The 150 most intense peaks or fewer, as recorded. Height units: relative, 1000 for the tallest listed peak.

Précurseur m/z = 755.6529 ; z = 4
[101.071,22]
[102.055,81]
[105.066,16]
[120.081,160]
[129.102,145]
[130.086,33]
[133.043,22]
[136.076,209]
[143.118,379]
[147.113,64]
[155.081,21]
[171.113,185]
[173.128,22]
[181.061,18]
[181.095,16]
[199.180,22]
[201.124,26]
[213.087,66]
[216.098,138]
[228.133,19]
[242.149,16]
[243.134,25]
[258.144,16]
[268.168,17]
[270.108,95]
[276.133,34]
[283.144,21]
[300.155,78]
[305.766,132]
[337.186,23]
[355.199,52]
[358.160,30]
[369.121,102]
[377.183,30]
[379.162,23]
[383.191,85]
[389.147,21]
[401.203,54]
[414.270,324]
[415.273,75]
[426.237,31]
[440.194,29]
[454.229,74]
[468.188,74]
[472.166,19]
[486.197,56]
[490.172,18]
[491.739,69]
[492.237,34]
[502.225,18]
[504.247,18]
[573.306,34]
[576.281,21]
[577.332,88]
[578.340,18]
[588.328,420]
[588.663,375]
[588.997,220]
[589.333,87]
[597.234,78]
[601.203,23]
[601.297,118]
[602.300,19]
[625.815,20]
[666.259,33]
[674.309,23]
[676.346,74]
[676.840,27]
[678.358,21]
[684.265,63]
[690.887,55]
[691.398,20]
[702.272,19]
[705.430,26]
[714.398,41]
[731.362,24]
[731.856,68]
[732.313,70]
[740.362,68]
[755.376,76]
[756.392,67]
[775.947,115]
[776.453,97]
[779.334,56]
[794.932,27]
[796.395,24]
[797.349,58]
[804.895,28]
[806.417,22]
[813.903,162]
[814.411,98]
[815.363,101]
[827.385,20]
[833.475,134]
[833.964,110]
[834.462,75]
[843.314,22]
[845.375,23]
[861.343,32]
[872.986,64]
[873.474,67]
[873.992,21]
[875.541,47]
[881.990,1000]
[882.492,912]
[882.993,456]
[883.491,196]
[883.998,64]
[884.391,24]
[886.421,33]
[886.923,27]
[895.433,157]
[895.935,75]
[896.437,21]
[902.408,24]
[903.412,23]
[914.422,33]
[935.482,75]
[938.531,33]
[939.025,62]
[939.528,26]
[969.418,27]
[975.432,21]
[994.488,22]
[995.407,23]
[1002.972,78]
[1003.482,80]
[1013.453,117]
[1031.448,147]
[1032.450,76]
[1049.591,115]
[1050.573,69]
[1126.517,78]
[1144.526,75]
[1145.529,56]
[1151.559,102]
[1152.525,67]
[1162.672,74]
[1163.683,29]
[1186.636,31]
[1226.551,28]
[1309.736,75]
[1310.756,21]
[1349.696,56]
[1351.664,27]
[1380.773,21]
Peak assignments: 102.055 = Imm-E | 120.081 = Imm-F | 129.102 = y1-H2O | 130.086 = y1-NH3 | 136.076 = Imm-Y | 143.118 = a2 | 147.113 = y1 | 155.081 = internal PG | 171.113 = b2 | 173.128 = internal IS-CO | 201.124 = internal IS | 213.087 = internal PN(+0.98) | 242.149 = internal GLA | 243.134 = internal IE | 258.144 = internal SGL | 268.168 = internal PGI | 270.108 = internal PN(+0.98)G | 300.155 = b3 | 358.160 = internal EDL | 383.191 = b4-H2O | 401.203 = b4 | 414.270 = y4 | 415.273 = y4 isotope | 454.229 = internal PN(+0.98)GLA | 577.332 = y5 | 578.340 = y5 isotope | 588.328 = y17³⁺ | 588.663 = y17³⁺ isotope | 588.997 = y17³⁺ 2nd isotope | 589.333 = y17³⁺ 3rd isotope | 601.297 = internal PN(+0.98)GLAF | 602.300 = internal PN(+0.98)GLAF isotope | 674.309 = b7 | 690.887 = y13²⁺ | 705.430 = y6 | 775.947 = y15²⁺ | 776.453 = y15²⁺ isotope | 833.475 = y16²⁺ | 872.986 = y17-H2O²⁺ | 873.474 = y17-NH3²⁺ | 875.541 = y8 | 881.990 = y17²⁺ | 882.492 = y17²⁺ isotope | 882.993 = y17²⁺ 2nd isotope | 883.491 = y17²⁺ 3rd isotope | 884.391 = b9-H2O | 902.408 = b9 | 903.412 = b9 isotope | 938.531 = y18²⁺ | 939.025 = y18²⁺ isotope | 939.528 = y18²⁺ 2nd isotope | 1013.453 = b10-H2O | 1031.448 = b10 | 1032.450 = b10 isotope | 1049.591 = y10 | 1050.573 = y20-H2O²⁺ | 1126.517 = b11-H2O | 1144.526 = b11 | 1145.529 = b11 isotope | 1162.672 = y11 | 1163.683 = y11 isotope | 1309.736 = y12 | 1380.773 = y13
Match: GIETGSEDLEILPN(+0.98)GLAFISSGLKYPGIK (confidence 0.98)
Molecular formula: C137H219N31O45
Calculated mass: 3018.5801 Da
Intensity explained: 67%
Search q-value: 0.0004
Source protein: Serum paraoxonase/arylesterase 1 (PON1, P27169)
Protein's organism: Homo sapiens
Precursor neutral mass: 3018.582 Da
Stretches of unproven order: G1-I2, G5-E7, D8-L9, G15-L16, G22-L23, P26-I28

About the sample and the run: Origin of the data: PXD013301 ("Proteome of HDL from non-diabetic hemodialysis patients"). Derived from Homo sapiens. The peptides result from digestion with trypsin. MS instrument: Q Exactive.